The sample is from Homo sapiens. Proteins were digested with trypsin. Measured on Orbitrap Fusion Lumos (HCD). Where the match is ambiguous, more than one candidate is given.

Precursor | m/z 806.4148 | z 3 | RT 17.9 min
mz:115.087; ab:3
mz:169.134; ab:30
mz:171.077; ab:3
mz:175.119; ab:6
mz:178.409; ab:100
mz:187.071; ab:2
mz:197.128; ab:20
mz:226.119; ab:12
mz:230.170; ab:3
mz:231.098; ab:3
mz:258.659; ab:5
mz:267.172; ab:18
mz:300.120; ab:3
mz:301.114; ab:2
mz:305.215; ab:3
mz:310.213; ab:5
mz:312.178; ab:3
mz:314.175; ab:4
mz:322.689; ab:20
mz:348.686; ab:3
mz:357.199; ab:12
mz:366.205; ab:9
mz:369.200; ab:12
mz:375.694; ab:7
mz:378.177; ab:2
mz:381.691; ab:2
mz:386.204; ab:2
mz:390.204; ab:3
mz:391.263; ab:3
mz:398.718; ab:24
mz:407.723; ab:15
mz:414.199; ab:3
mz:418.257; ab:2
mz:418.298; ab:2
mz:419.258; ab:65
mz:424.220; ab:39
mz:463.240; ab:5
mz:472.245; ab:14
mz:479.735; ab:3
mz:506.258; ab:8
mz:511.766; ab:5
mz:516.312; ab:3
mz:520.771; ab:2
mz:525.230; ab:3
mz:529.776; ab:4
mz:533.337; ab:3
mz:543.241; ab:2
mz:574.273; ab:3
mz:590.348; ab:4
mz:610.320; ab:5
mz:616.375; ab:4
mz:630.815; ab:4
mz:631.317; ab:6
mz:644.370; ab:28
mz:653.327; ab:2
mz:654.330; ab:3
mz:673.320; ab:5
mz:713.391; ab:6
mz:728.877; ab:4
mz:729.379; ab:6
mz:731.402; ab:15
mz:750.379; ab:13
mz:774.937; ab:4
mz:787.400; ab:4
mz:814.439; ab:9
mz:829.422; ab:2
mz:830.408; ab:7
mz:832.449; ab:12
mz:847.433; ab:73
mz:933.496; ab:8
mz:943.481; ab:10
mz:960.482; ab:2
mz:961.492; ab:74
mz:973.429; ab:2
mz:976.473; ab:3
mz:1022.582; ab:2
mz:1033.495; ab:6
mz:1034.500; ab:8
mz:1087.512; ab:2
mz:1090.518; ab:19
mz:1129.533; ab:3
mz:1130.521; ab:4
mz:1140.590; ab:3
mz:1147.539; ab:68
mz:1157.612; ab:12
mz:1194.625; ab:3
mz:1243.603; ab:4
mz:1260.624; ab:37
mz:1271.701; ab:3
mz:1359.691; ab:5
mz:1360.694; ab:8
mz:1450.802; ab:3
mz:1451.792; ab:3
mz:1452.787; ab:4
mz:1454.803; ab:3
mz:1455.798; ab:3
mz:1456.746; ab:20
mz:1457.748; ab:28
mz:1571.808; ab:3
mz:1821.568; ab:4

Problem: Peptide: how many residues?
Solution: 20 residues long.

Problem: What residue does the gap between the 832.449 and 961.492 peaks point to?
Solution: A difference of 129.043 is observed; it matches glutamate (E), residue mass 129.043.

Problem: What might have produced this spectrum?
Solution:
- [TMTpro]-NPQSTEPVLGGGEPPFHGHR, 99%

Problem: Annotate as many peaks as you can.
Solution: 169.134 PV-CO internal; 175.119 y1; 187.071 GE internal; 197.128 PV internal; 226.119 PQ internal; 231.098 TE internal; 301.114 GGGE internal; 305.215 whole tag; 310.213 PVL internal; 312.178 y2; 369.200 y3; 375.694 y6++; 391.263 a1; 414.199 PQST internal; 419.258 b1; 424.220 y7++; 479.735 y8-H2O++; 506.258 y4; 516.312 b2; 543.241 PQSTE internal; 574.273 y11++; 616.375 a3; 630.815 y12++; 631.317 y12++ 13C; 644.370 b3; 653.327 y5; 673.320 PPFHGH internal; 713.391 b4-H2O; 728.877 y14++; 729.379 y14++ 13C; 731.402 b4; 750.379 y6; 814.439 b5-H2O; 830.408 y7-NH3; 832.449 b5; 847.433 y7; 933.496 a6; 943.481 b6-H2O; 961.492 b6; 976.473 y8; 1033.495 y9; 1034.500 y9 13C; 1090.518 y10; 1129.533 y11-H2O; 1130.521 y11-NH3; 1140.590 b8-NH3; 1147.539 y11; 1157.612 b8; 1243.603 y12-NH3; 1260.624 y12; 1359.691 y13; 1360.694 y13 13C; 1456.746 y14; 1457.748 y14 13C

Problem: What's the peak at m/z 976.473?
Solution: m/z 976.473 corresponds to y8, i.e. the last 8 residues (EPPFHGHR), charge 1+.